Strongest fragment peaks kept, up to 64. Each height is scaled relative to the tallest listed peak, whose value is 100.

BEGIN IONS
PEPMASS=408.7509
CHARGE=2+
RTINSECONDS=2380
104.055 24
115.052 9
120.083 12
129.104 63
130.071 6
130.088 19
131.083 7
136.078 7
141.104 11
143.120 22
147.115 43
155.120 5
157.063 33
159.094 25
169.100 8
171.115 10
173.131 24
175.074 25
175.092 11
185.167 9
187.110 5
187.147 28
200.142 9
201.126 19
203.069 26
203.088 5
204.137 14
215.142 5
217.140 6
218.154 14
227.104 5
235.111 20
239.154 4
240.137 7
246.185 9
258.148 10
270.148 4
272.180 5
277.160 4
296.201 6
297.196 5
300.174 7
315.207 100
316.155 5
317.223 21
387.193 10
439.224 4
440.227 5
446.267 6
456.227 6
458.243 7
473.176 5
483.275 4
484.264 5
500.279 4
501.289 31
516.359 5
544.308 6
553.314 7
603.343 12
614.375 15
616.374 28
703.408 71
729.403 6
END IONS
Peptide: ISGLELGK - firm, 99%
Chemical formula: C36H65N9O12; Share of listed intensity explained: 36%; Protein: Acetyltransferase (MX635_07120, A0AAW8R914); Residues: 122-129; Residues the ladder does not order: none
What each peak is:
ion	m/z
y1	147.115
y2	204.137
y3	317.223
y4	446.267
y6	616.374
y7	703.408
b2	201.126
b3	258.148
b5	500.279
y1-H2O	129.104
y1-NH3	130.088
y2-NH3	187.110
b3-H2O	240.137
a2	173.131
internal SGLE	387.193
Likely co-fragmented peptide: SDLWPAK/2 at m/z 408.72, with b2 203.069, y2 218.154, y3 315.207, b3 316.155, y4 501.289, y5 614.375, y6 729.403

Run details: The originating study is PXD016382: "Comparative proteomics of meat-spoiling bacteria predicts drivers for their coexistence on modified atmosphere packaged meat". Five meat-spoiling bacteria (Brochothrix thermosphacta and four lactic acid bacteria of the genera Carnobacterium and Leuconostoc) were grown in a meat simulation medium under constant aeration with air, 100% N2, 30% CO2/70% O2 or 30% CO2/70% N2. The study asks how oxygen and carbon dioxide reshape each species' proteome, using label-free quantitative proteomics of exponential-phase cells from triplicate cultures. Experimental condition: material: bacterial cells; medium: meat simulation medium; time: exponential growth phase. Protein digestion was performed with trypsin. Fragment spectra were generated by HCD and measured on Q Exactive HF-X.